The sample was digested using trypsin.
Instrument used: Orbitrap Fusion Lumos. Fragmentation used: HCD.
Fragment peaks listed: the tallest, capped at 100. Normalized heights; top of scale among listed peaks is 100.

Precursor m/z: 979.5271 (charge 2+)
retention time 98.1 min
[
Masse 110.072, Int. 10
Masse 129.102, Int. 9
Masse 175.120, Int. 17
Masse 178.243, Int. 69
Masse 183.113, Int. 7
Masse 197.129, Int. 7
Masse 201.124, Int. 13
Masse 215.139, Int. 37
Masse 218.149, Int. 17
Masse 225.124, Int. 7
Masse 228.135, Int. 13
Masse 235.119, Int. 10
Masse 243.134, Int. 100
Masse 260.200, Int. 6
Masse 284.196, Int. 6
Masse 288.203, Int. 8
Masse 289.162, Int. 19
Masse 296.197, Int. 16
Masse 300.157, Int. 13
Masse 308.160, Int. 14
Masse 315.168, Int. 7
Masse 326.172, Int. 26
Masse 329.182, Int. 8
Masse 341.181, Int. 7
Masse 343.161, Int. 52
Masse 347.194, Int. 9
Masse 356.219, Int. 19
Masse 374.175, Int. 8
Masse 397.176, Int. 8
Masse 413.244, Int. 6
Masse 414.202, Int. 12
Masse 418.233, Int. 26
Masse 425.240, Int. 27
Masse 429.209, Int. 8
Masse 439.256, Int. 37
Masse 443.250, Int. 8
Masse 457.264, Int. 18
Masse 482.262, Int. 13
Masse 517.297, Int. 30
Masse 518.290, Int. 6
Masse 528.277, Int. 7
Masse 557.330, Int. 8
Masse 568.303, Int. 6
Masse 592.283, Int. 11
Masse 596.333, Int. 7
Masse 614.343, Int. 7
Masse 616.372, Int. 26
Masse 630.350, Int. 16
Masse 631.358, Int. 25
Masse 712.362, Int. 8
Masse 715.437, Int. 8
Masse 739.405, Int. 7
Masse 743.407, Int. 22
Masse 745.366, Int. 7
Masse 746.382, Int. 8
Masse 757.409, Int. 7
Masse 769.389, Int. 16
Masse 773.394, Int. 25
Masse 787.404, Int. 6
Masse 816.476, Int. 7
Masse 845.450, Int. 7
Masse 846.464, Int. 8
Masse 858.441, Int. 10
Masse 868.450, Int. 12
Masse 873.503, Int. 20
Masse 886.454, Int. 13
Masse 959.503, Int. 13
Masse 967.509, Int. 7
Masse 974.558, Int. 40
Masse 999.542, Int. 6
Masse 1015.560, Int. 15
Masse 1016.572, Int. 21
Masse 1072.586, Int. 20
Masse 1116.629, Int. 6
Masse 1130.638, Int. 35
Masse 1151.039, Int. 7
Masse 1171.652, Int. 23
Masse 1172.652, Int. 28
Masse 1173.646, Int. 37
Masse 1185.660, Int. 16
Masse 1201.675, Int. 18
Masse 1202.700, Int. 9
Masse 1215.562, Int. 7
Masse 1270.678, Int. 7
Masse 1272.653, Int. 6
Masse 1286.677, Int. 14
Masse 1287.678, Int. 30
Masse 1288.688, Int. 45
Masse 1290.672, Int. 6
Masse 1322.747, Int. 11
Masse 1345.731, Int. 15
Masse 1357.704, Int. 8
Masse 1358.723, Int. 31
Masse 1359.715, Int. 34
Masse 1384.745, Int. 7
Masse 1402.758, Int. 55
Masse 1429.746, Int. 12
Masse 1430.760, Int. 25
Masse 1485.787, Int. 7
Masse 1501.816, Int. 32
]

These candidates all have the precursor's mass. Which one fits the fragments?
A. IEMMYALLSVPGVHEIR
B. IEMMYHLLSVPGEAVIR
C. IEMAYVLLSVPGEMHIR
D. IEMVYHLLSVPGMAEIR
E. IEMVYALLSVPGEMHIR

IEMVYHLLSVPGMAEIR (D).

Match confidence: 90%
Peak labels: 175.120: y1+; 288.203: y2+; 773.394: y7+; 959.503: y9+; 1072.586: y10+; 1185.660: y11+; 1322.747: y12+; 1485.787: y13+; 743.407: y13++; 858.441: y15++; 243.134: b2+; 374.175: b3+; 886.454: b7+; 999.542: b8+; 528.277: y10-NH3++; 225.124: b2-H2O+; 868.450: b7-H2O+; 215.139: a2+; 341.181: internal SVPG; 110.072: imm H